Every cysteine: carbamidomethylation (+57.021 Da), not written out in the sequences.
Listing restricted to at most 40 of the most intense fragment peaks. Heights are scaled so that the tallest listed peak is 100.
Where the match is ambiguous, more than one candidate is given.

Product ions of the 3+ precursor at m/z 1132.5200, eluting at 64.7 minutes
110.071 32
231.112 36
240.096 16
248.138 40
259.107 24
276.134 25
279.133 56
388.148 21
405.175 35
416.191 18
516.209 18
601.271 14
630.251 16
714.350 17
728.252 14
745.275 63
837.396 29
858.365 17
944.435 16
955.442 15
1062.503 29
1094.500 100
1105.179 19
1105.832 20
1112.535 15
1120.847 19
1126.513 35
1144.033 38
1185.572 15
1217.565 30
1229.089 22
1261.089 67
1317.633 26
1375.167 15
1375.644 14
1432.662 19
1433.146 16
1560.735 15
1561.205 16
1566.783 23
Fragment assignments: 279.133 -> y2 +PY, 416.191 -> y3 +H, 601.271 -> y5 +AN, 714.350 -> y6 +L, 837.396 -> y14²⁺, 1094.500 -> y19²⁺, 1144.033 -> y20²⁺ +V, 1217.565 -> y21²⁺ +F, 1261.089 -> y22²⁺ +S, 1317.633 -> y23²⁺ +L, 276.134 -> b2 +QF, 405.175 -> b3 +E, 1062.503 -> y19-CH4SO²⁺, 1185.572 -> y21-CH4SO²⁺, 1229.089 -> y22-CH4SO²⁺, 259.107 -> b2-NH3, 388.148 -> b3-NH3, 516.209 -> b4-NH3, 630.251 -> b5-NH3, 745.275 -> b6-NH3, 858.365 -> b7-NH3, 248.138 -> a2, 1126.513 -> parent-H2O³⁺, 110.071 -> imm. H
Candidate: QFEQNDLSFVGQDVDGDRM[+15.9949]EIIELANHPY
ID confidence: 99%
Mods: oxidation on M19
Theoretical neutral mass: 3394.5412 Da
Backbone bonds with an ion: 12 of 28
Protein match: CTP synthase 2 (CTPS2, Q9NRF8)
Observed mass: 3394.538 Da
Order not shown by the fragments: Q1-F2, Q4-D6, G11-D15, G16-E23, A25-N26, P28-Y29

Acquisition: Sample source (organism): Homo sapiens. Fragmentation used: HCD.